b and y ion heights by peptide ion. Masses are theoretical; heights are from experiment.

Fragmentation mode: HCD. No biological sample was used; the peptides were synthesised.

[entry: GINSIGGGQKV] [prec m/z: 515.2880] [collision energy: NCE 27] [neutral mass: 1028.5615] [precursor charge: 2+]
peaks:
add_peak(118.086, 24) <y1> | add_peak(171.113, 204) <b2> | add_peak(246.181, 113) <y2>
add_peak(285.156, 128) <b3> | add_peak(329.698, 14) <y7++> | add_peak(372.188, 162) <b4>
add_peak(374.240, 6) <y3> | add_peak(430.235, 45) <y9++> | add_peak(431.261, 32) <y4>
add_peak(485.272, 28) <b5> | add_peak(488.283, 107) <y5> | add_peak(542.293, 12) <b6>
add_peak(545.304, 999) <y6> | add_peak(658.388, 276) <y7> | add_peak(745.420, 315) <y8>
add_peak(784.395, 15) <b9> | add_peak(859.463, 630) <y9> | add_peak(912.490, 14) <b10>
$$$$

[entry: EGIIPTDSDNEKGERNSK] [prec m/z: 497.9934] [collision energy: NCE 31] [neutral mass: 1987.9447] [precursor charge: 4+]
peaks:
add_peak(147.113, 29) <y1> | add_peak(187.071, 38) <b2> | add_peak(234.145, 5) <y2>
add_peak(300.155, 61) <b3> | add_peak(409.728, 18) <y7++> | add_peak(413.239, 11) <b4>
add_peak(421.869, 9) <y11+++> | add_peak(460.211, 5) <y12+++> | add_peak(493.894, 15) <y13+++>
add_peak(504.289, 6) <y4> | add_peak(526.245, 999) <y14+++> | add_peak(531.270, 50) <y9++>
add_peak(563.939, 32) <y15+++> | add_peak(588.784, 14) <y10++> | add_peak(632.300, 72) <y11++>
add_peak(689.813, 193) <y12++> | add_peak(740.337, 255) <y13++> | add_peak(788.864, 66) <y14++>
add_peak(818.448, 7) <y7>
$$$$

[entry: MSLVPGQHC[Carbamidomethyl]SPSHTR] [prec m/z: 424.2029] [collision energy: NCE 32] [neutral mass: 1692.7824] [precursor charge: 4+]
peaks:
add_peak(175.119, 156) <y1> | add_peak(207.116, 61) <y3++> | add_peak(219.080, 80) <b2>
add_peak(276.167, 61) <y2> | add_peak(299.159, 29) <y5++> | add_peak(389.509, 19) <y10+++>
add_peak(413.226, 86) <y3> | add_peak(421.860, 453) <y11+++> | add_peak(422.690, 23) <y7++>
add_peak(491.220, 230) <y8++> | add_peak(528.285, 107) <b5> | add_peak(583.760, 243) <y10++>
add_peak(597.310, 763) <y5> | add_peak(632.286, 999) <y11++> | add_peak(681.820, 101) <y12++>
add_peak(684.342, 523) <y6> | add_peak(844.373, 293) <y7> | add_peak(981.432, 176) <y8>
$$$$

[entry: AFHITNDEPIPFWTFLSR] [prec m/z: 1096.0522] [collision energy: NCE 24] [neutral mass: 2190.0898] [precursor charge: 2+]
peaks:
add_peak(175.119, 110) <y1> | add_peak(262.151, 124) <y2> | add_peak(356.172, 885) <b3>
add_peak(375.235, 60) <y3> | add_peak(469.256, 675) <b4> | add_peak(522.303, 144) <y4>
add_peak(570.303, 312) <b5> | add_peak(623.351, 206) <y5> | add_peak(684.346, 161) <b6>
add_peak(799.373, 284) <b7> | add_peak(809.430, 151) <y6> | add_peak(928.416, 633) <b8>
add_peak(956.499, 34) <y7> | add_peak(986.999, 735) <y16++> | add_peak(1053.552, 999) <y8>
add_peak(1060.534, 48) <y17++> | add_peak(1138.553, 677) <b10> | add_peak(1166.636, 41) <y9>
add_peak(1263.688, 749) <y10> | add_peak(1382.674, 67) <b12> | add_peak(1392.731, 280) <y11>
add_peak(1507.758, 169) <y12> | add_peak(1568.753, 64) <b13> | add_peak(1621.801, 225) <y13>
add_peak(1669.801, 29) <b14> | add_peak(1722.849, 659) <y14> | add_peak(1835.933, 148) <y15>
add_peak(1929.953, 54) <b16>
$$$$